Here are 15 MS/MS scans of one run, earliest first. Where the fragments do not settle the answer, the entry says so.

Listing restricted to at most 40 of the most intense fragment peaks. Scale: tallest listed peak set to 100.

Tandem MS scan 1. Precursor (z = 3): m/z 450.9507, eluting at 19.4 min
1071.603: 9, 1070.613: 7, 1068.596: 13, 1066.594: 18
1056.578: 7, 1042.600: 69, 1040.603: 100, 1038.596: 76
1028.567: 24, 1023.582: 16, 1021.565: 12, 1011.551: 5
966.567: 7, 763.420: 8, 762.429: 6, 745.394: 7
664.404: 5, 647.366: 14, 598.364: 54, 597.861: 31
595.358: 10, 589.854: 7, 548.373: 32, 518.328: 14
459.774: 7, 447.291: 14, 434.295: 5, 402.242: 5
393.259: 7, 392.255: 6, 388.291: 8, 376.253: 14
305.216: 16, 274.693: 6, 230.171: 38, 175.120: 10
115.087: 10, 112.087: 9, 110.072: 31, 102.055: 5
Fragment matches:
y2 +PK[+304.2071]	548.373
y2^2	274.693
b1 +[+304.2071]-A	376.253
b2 +A	447.291
b3 +A	518.328
b4 +E	647.366
b5^2 +R	402.242
y1-NH3	434.295
imm E	102.055
imm R-NH3	112.087
intact tag	305.216
Assignment: [+304.2071]-AAAERPK[+304.2071] (90%)

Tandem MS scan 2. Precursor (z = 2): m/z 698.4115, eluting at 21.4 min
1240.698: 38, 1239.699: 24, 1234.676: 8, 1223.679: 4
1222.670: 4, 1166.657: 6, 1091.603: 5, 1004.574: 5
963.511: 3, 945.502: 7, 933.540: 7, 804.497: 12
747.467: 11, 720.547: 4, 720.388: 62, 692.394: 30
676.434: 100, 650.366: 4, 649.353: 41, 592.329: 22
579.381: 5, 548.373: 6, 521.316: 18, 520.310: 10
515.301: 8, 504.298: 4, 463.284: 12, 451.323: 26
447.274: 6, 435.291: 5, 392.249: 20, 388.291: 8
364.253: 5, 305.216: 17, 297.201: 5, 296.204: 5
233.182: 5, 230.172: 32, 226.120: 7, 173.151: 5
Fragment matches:
y1 +K[+304.2071]	451.323
y2 +Q	579.381
y3 +P	676.434
y4 +A	747.467
y5 +G	804.497
y6 +E	933.540
y7 +A	1004.574
b1 +[+304.2071]-S	392.249
b2 +A	463.284
b3 +E	592.329
b4 +G	649.353
b5 +A	720.388
b7 +PQ	945.502
a1	364.253
a2	435.291
a5	692.394
int(PQ)	226.120
intact tag	305.216
Assignment: [+304.2071]-SAEGAPQK[+304.2071] (99%)

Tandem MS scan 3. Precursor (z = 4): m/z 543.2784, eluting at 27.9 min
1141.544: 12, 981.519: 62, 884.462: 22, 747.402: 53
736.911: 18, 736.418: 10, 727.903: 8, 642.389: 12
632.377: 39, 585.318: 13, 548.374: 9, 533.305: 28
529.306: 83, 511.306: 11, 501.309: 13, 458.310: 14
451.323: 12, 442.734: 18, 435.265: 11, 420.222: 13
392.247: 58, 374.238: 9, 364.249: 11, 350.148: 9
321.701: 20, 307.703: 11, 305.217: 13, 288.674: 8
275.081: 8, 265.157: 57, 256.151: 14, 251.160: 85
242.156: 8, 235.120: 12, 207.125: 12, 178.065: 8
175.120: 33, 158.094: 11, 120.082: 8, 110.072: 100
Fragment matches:
y1 +R	175.120
y4 +SGT	420.222
y5 +L	533.305
y6 +V	632.377
y7 +D	747.402
y8 +H	884.462
y8^2	442.734
y9 +P	981.519
y10 +C[+57.0215]	1141.544
b1 +[+304.2071]-S	392.247
b2 +H	529.306
b2^2	265.157
b3 +L	642.389
b3^2	321.701
b5^2 +LN	435.265
y1-NH3	158.094
b2-H2O^2	256.151
a1	364.249
a2	501.309
int(PH-CO)	207.125
int(PH)	235.120
int(NC[+57.0215])	275.081
int(PHD)	350.148
imm H	110.072
intact tag	305.217
Assignment: [+304.2071]-SHLLNC[+57.0215]C[+57.0215]PHDVLSGTR (99%)

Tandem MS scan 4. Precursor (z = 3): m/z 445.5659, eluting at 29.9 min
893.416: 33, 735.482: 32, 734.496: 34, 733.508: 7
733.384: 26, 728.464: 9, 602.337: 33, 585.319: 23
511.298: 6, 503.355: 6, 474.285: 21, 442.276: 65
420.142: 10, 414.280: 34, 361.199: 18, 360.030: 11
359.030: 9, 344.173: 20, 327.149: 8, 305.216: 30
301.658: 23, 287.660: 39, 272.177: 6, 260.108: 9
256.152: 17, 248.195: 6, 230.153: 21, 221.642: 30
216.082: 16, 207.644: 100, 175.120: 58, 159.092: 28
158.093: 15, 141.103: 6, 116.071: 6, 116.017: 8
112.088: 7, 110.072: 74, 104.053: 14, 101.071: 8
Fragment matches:
y1 +R	175.120
y2 +W	361.199
y3 +L	474.285
y5 +MQ	733.384
y6 +C[+57.0215]	893.416
b1 +[+304.2071]-H	442.276
b1^2	221.642
b2^2 +C[+57.0215]	301.658
y1-NH3	158.093
y2-NH3	344.173
y4-NH3	585.319
a1	414.280
int(MQ)	260.108
int(C[+57.0215]MQ)	420.142
imm Q	101.071
imm M	104.053
imm H	110.072
imm R-NH3	112.088
imm W	159.092
intact tag	305.216
Assignment: [+304.2071]-HC[+57.0215]MQLWR (99%)

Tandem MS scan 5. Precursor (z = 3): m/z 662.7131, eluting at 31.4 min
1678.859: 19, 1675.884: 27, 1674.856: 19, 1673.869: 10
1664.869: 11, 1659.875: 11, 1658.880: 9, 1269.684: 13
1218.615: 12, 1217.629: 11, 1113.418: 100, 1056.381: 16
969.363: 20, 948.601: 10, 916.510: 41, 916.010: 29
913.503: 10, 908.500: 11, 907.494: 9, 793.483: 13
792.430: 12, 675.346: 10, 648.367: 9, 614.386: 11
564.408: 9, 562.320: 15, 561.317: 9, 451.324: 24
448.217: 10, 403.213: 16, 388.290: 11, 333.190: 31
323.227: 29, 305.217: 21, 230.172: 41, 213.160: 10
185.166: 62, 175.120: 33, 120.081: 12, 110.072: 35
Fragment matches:
y1 +K[+304.2071]	451.324
y2 +Y	614.386
b3 +[+304.2071]-AAD	562.320
intact tag	305.217
Assignment: [+304.2071]-AADTEVRPLDYK[+304.2071] (90%)

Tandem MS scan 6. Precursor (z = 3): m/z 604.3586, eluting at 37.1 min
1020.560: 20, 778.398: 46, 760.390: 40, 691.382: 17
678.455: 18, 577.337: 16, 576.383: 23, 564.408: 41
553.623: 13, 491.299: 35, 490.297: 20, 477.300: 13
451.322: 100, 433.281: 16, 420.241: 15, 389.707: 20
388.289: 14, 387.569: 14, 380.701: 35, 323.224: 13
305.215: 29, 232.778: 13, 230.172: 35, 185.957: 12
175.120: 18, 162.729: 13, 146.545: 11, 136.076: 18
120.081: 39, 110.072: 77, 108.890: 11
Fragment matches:
y1 +K[+304.2071]	451.322
y2 +I	564.408
y3 +N	678.455
b1 +[+304.2071]-Q	433.281
b2 +G	490.297
b3 +S	577.337
b4 +N	691.382
b5 +S	778.398
b5-H2O	760.390
intact tag	305.215
Assignment: [+304.2071]-QGSNSIEINIK[+304.2071] (99%)

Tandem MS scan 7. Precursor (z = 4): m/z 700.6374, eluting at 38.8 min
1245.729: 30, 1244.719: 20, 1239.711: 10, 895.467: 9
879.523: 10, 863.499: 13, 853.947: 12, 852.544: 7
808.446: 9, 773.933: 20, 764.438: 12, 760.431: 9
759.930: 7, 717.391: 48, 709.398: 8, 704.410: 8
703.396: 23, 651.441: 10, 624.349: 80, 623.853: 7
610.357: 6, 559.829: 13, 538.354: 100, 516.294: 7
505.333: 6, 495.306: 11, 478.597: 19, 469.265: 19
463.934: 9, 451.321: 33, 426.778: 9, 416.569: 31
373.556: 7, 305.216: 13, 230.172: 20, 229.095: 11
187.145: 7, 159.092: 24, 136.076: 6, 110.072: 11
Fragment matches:
y1 +K[+304.2071]	451.321
y2 +S	538.354
y3 +I	651.441
y5 +NN	879.523
b2 +[+304.2071]-K[+304.2071]D	852.544
b2^2	426.778
b3^2 +H	495.306
b4^2 +E	559.829
b4^3	373.556
b5^2 +E	624.349
b5^3	416.569
b6^2 +W	717.391
b6^3	478.597
b7^2 +I	773.933
b7^3	516.294
b8^2 +C[+57.0215]	853.947
b9-H2O^2	895.467
int(NN)	229.095
imm H	110.072
imm W	159.092
intact tag	305.216
Assignment: [+304.2071]-K[+304.2071]DHEEWIC[+57.0215]TINNISK[+304.2071] (99%)

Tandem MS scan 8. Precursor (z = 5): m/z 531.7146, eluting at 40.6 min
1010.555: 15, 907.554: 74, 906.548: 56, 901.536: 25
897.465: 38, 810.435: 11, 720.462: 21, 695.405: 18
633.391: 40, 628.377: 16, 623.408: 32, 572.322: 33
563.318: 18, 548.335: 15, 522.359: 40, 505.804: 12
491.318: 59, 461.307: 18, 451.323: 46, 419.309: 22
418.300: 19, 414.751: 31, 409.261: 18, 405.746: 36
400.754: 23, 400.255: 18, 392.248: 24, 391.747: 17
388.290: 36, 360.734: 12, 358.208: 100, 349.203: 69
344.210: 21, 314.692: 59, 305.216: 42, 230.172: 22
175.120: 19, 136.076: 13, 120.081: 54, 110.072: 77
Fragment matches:
y1 +K[+304.2071]	451.323
y2 +A	522.359
y3 +T	623.408
y4 +P	720.462
y4^2	360.734
y5^2 +P	409.261
b1 +[+304.2071]-S	392.248
b2 +V	491.318
b3 +H	628.377
b3^2	314.692
b4^2 +S	358.208
b5^2 +L	414.751
b8^2 +ISD	572.322
y5-H2O^2	400.255
b4-H2O^2	349.203
b5-H2O^2	405.746
b7-H2O^2	505.804
b8-H2O^2	563.318
int(K[+304.2071]D)	548.335
int(DFK[+304.2071])	695.405
int(DFK[+304.2071]D)	810.435
imm H	110.072
imm F	120.081
intact tag	305.216
Assignment: [+304.2071]-SVHSLISDFK[+304.2071]DPPTAK[+304.2071] (99%)

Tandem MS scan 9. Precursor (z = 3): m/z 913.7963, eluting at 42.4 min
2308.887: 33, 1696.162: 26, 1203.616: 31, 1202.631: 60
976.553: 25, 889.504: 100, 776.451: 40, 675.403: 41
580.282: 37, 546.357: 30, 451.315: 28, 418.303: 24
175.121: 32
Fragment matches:
y1 +R	175.121
y4 +QNY	580.282
y7 +PLV	889.504
y10 +PSE	1202.631
b1 +[+304.2071]-L	418.303
b2 +Q	546.357
b3 +E	675.403
b4 +T	776.451
b6 +LS	976.553
Assignment: [+304.2071]-LQETLSSTEEDPSEPLVQNYR (90%)

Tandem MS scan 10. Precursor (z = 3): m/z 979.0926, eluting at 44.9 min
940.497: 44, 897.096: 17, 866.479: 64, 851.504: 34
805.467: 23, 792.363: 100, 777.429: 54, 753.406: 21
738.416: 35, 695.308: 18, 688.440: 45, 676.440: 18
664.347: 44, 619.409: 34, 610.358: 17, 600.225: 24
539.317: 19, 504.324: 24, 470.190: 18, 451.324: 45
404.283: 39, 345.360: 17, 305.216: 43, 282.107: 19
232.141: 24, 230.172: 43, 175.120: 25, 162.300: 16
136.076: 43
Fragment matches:
y1 +R	175.120
y2 +G	232.141
y7	695.308
y8 +P	792.363
b3 +[+304.2071]-AQC[+57.0215]	664.347
b4 +I	777.429
b5 +Y	940.497
imm Y	136.076
intact tag	305.216
Assignment: [+304.2071]-AQC[+57.0215]IYMGGSSYTC[+57.0215]SC[+57.0215]LPGFSGDGR (90%)

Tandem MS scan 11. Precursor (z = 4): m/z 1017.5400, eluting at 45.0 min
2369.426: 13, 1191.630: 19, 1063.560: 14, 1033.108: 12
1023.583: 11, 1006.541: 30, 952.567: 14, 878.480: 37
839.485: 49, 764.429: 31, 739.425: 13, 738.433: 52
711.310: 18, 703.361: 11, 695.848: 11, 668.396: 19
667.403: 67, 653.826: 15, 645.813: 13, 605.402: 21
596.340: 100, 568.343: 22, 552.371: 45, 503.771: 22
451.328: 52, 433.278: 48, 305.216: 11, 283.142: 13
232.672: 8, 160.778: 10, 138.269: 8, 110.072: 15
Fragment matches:
y1 +K[+304.2071]	451.328
y2 +T	552.371
y3 +D	667.403
y4 +A	738.433
y5 +T	839.485
y6 +L	952.567
y7 +A	1023.583
b1 +[+304.2071]-Q	433.278
b2 +Y	596.340
b4 +PA	764.429
b5 +N	878.480
b6 +Q	1006.541
b7 +G	1063.560
b8 +Q	1191.630
a2	568.343
int(PAN)	283.142
imm H	110.072
intact tag	305.216
Assignment: [+304.2071]-QYPANQGQDVEYLVTGTHPYPAGPGVALTADTK[+304.2071] (90%)

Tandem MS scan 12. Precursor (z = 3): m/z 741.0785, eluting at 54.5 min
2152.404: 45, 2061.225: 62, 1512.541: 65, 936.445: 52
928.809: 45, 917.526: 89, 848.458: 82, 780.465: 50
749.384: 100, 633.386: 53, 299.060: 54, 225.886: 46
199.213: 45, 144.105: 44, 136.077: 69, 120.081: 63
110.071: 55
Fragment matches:
y7	917.526
b4	749.384
b5 +V	848.458
imm Y	136.077
Assignment: [+304.2071]-ESPMVLELTPQIIQYR (60%)

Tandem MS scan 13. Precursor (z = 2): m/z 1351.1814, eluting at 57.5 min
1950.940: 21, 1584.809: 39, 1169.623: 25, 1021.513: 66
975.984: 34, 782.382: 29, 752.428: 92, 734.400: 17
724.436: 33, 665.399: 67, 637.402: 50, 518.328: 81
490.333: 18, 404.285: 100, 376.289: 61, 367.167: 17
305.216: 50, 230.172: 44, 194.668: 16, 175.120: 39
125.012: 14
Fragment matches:
y1 +R	175.120
y8	1021.513
b1 +[+304.2071]-V	404.285
b2 +N	518.328
b3 +F	665.399
b4 +S	752.428
a1	376.289
a2	490.333
a3	637.402
a4	724.436
intact tag	305.216
Assignment: [+304.2071]-VNFSPPGDTSNLFPGTWYLER (90%)

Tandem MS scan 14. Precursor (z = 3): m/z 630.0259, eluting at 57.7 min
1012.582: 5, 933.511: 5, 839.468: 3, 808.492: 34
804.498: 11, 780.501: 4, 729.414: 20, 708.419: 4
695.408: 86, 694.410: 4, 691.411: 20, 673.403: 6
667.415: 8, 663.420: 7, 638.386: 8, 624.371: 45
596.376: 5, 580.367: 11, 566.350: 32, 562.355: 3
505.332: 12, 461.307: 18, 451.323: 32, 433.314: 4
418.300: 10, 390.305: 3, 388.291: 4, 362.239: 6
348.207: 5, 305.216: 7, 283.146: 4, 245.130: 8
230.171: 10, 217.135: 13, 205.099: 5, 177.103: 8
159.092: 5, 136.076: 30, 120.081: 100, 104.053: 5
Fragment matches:
y1 +K[+304.2071]	451.323
y2 +D	566.350
y3 +Y	729.414
y5 +GF	933.511
b1 +[+304.2071]-G	362.239
b2 +V	461.307
b3 +Y	624.371
b4 +A	695.408
b5 +I	808.492
b7 +FG	1012.582
a2	433.314
a3	596.376
a4	667.415
a5	780.501
int(FG-CO)	177.103
int(FG)	205.099
imm F	120.081
imm Y	136.076
intact tag	305.216
Assignment: [+304.2071]-GVYAIFGFYDK[+304.2071] (99%)

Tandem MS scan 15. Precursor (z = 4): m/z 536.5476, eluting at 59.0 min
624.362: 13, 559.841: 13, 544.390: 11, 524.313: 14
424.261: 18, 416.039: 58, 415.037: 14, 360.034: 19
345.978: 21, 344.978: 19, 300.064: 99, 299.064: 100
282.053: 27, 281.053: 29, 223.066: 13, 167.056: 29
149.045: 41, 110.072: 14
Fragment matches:
b5^2	424.261
b7^2 +LS	524.313
b8^2 +A	559.841
b9^2 +E	624.362
imm H	110.072
Assignment: [+304.2071]-RAPAFLSAEEVQDHLR (90%)

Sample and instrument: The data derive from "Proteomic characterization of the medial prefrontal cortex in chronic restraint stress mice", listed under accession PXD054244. Sample source (organism): Mus musculus. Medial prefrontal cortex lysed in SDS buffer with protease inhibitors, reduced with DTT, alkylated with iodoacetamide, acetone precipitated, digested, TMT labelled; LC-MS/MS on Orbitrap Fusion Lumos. Sample details: material: medial prefrontal cortex. The proteins were cleaved with trypsin. The spectra were recorded on Orbitrap Fusion Lumos.